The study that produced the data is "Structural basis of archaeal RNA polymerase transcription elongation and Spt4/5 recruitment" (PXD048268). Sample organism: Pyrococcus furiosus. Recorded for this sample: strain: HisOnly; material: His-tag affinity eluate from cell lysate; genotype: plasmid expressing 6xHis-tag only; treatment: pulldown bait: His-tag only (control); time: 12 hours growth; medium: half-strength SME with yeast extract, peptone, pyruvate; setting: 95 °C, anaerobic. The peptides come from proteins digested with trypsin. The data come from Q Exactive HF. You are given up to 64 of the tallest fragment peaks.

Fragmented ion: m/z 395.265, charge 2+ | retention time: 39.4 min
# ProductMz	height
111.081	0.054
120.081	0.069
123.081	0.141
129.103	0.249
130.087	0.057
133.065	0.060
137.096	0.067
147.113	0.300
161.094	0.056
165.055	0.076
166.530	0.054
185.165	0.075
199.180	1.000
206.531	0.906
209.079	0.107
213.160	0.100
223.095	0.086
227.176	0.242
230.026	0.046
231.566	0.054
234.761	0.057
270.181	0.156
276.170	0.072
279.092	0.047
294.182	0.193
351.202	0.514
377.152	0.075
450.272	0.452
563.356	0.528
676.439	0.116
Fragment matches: y1 = 147.113, y2 = 294.182, y3 = 351.202, y4 = 450.272, y5 = 563.356, y6 = 676.439, b2 = 227.176, y1-H2O = 129.103, y1-NH3 = 130.087, y2-H2O = 276.170, a2 = 199.180, IV-CO internal = 185.165, IV internal = 213.160, IVG internal = 270.181, immonium F = 120.081
Interpretation: LLIVGFK, 0.99
Formula: C40H68N8O8
Matched intensity: 69%
Cleavages seen: 6 of 6
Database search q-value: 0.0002
Observed mass: 788.515 Da